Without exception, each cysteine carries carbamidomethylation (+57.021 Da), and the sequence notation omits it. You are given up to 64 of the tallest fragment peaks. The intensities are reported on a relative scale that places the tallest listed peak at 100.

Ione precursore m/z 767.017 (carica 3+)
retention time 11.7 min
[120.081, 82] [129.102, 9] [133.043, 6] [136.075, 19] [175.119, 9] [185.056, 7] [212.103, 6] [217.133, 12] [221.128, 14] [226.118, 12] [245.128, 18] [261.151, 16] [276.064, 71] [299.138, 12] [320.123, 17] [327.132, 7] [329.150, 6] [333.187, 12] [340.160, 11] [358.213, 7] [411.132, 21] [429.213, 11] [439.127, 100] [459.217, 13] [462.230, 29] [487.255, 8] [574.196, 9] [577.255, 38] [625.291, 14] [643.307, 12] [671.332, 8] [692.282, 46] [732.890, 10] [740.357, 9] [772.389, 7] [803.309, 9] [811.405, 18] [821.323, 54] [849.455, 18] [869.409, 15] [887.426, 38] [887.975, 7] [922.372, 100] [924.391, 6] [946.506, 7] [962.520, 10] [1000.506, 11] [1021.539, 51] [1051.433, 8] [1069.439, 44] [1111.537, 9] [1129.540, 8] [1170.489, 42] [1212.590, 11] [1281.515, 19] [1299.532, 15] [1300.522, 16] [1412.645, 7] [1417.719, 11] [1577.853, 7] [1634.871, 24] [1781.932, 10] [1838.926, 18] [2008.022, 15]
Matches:
* DKNTPSPFIETFTEDDEASR: confident
Molecular formula: C98H147N25O39
Intensity explained: 56%
Backbone bonds with an ion: 14 of 19
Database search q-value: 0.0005
Order not shown by the fragments: D1-T4, P5-S6, A18-S19
Annotated peaks: 120.08 Imm-F | 175.12 y1+ | 217.13 PF-CO internal | 226.12 b2-H2O+ | 245.13 PF internal | 333.19 y3+ | 340.16 b3-H2O+ | 358.21 PFI internal | 429.21 PSPF internal | 459.22 b4+ | 462.23 y4+ | 487.26 PFIE internal | 577.26 y5+ | 625.29 b6-H2O+ | 643.31 b6+ | 692.28 y6+ | 740.36 b7+ | 803.31 y7-H2O+ | 821.32 y7+ | 869.41 b8-H2O+ | 887.43 b8+ | 922.37 y8+ | 1000.51 b9+ | 1051.43 y9-H2O+ | 1069.44 y9+ | 1111.54 b10-H2O+ | 1129.54 b10+ | 1170.49 y10+ | 1212.59 b11-H2O+ | 1281.52 y11-H2O+ | 1299.53 y11+

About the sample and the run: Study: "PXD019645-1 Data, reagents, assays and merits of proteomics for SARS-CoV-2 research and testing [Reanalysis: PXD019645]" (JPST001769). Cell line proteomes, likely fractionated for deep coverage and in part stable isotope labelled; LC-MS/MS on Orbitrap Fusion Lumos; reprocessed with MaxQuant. Protease used: trypsin. Instrument used: Orbitrap Fusion Lumos.